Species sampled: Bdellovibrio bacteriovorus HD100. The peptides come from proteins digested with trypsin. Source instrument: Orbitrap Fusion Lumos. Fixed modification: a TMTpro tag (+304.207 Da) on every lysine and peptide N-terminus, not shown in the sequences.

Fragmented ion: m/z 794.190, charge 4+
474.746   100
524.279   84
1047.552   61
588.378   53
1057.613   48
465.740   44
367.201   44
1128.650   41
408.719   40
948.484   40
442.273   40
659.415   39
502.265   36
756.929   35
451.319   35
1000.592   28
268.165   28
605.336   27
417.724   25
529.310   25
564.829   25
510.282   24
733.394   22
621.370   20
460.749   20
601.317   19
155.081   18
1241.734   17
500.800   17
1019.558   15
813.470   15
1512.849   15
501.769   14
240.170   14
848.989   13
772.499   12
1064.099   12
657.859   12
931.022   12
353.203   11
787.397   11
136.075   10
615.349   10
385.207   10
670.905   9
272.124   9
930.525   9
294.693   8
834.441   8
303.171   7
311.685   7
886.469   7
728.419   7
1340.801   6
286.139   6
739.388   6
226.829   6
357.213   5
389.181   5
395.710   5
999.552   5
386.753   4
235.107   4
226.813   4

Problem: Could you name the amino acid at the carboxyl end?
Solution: Lysine (K).

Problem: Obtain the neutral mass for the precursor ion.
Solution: 3172.731 Da, the result of (m/z minus 1.00728) times 4.

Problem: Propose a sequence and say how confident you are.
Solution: HYQTNVPGIYAIGDVIAGPMLAHK, probability 0.99

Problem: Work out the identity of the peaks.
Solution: 136.075 imm. Y, 155.081 int PG, 235.107 int YA, 268.165 int PGI, 272.124 int GDV, 286.139 int IGD, 294.693 y2(2+), 303.171 b2(2+), 367.201 b3(2+), 385.207 int IGDV, 386.753 y4(2+), 408.719 b4-H2O(2+), 417.724 b4(2+), 442.273 b1, 451.319 y1, 465.740 b5-H2O(2+), 474.746 b5(2+), 500.800 y6(2+), 502.265 int PGIYA, 524.279 b6(2+), 529.310 y7(2+), 564.829 y8(2+), 588.378 y2, 601.317 b8(2+), 605.336 b2, 615.349 int PGIYAI, 621.370 y9(2+), 657.859 b9(2+), 659.415 y3, 670.905 y10(2+), 728.419 y11(2+), 733.394 b3, 739.388 b10(2+), 756.929 y12(2+), 772.499 y4, 813.470 y13(2+), 834.441 b4, 848.989 y14(2+), 930.525 y15(2+), 931.022 y15(2+) M+1, 948.484 b5, 1000.592 y6, 1019.558 a6, 1047.552 b6, 1057.613 y7, 1064.099 y18(2+), 1128.650 y8, 1241.734 y9, 1340.801 y10, 1512.849 y12